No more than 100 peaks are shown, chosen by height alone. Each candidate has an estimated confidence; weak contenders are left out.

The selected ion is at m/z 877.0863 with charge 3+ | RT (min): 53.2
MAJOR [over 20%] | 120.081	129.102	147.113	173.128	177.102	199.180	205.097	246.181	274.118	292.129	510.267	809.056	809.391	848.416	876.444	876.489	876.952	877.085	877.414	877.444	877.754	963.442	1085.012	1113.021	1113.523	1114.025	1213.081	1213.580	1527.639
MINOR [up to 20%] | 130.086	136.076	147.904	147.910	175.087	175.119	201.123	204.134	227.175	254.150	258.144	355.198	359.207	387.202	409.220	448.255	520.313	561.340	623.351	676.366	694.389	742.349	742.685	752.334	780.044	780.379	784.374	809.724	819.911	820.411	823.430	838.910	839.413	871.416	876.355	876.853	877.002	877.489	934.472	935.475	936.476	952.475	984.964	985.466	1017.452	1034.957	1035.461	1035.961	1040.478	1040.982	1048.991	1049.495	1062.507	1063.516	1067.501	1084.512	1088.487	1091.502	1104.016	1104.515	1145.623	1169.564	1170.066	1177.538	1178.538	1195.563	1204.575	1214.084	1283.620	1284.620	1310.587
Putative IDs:
1. GFSLGAQYEKQDKDVDGDDLW[+15.9949]VK (90%)
Formula: C116H173N29O41
Calculated monoisotopic mass: 2628.2344 Da
Precursor mass error: +1.0 ppm
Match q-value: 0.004
Source protein: Outer membrane porin (SMUL_0636, A0AA86AJX8)
Position in protein: 401-423
Measured neutral mass: 2628.237 Da
Identified fragments: y1 at 147.11, y2 at 246.18, y3 at 448.26, y4 at 561.34, y5 at 676.37, y7 at 848.42, y8 at 963.44, y9 at 1062.51, y10 at 1177.54, y14²⁺ at 838.91, y16²⁺ at 984.96, y17²⁺ at 1048.99, y18²⁺ at 1084.51, y19²⁺ at 1113.02, y20²⁺ at 1169.56, y20³⁺ at 780.04, y21²⁺ at 1213.08, y21³⁺ at 809.06, b2 at 205.10, b3 at 292.13, b14²⁺ at 784.37, b19²⁺ at 1034.96, b20²⁺ at 1091.50, y1-H2O at 129.10, y1-NH3 at 130.09, y17-NH3²⁺ at 1040.48, y19-H2O²⁺ at 1104.02, y21-NH3²⁺ at 1204.58, b3-H2O at 274.12, b4-H2O at 387.20, a2 at 177.10, precursor-NH3³⁺ at 871.42, precursor³⁺ at 877.09, int. SL-CO at 173.13, int. SL at 201.12, int. EK at 258.14, Imm-F at 120.08, Imm-Y at 136.08, y20³⁺+i at 780.38, y21³⁺+i at 809.39, y21³⁺+2i at 809.72, y14²⁺+i at 839.41, precursor³⁺+i at 877.41, precursor³⁺+2i at 877.75, y16²⁺+i at 985.47, b19²⁺+i at 1035.46, b19²⁺+2i at 1035.96, y17-NH3²⁺+i at 1040.98, y17²⁺+i at 1049.50, y9+i at 1063.52, y18²⁺+i at 1085.01, y19-H2O²⁺+i at 1104.52, y19²⁺+i at 1113.52, y19²⁺+2i at 1114.03, y20²⁺+i at 1170.07, y10+i at 1178.54, y21²⁺+i at 1213.58, y21²⁺+2i at 1214.08

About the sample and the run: Species in the dataset: Sulfurospirillum multivorans and Sulfurospirillum cavolei NBRC 109482. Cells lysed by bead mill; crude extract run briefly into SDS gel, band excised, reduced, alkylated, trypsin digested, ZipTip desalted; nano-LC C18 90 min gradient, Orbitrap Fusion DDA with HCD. Conditions of this sample: material: cells; extract: crude extract, short SDS gel cleanup. Proteins were proteolysed with trypsin. MS2 spectra: HCD, acquired on Orbitrap Fusion.